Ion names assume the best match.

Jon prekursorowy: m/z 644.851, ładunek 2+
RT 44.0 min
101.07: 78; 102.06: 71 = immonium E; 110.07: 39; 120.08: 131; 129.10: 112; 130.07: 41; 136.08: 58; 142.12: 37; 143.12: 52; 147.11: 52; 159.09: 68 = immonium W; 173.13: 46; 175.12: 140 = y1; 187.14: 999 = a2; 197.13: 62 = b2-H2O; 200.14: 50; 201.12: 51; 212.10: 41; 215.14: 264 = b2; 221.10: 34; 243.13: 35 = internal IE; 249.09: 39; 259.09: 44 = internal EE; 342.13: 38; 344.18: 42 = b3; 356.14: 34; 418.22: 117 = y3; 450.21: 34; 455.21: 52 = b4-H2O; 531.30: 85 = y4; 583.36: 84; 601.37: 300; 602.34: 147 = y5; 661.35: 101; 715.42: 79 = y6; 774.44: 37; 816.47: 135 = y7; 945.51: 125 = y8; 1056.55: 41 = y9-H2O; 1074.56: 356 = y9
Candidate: TIEETLAIGWR - confident, 99%
Modified residues: none; Explained intensity: 66%; Bond coverage: 8 of 10; Protein match: V-type ATP synthase beta chain (atpB, B5Y8B6); Taxon: Coprothermobacter proteolyticus; Neutral mass: 1287.687 Da

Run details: The sample: organism: SEM1b microbial consortium (Ruminiclostridium thermocellum, Coprothermobacter proteolyticus, Methanothermobacter thermautotrophicus and others); material: cells from culture; medium: spruce cellulose medium; time: 23 h. The peptides come from proteins digested with trypsin. Instrument used: Q Exactive. Fragmentation used: HCD.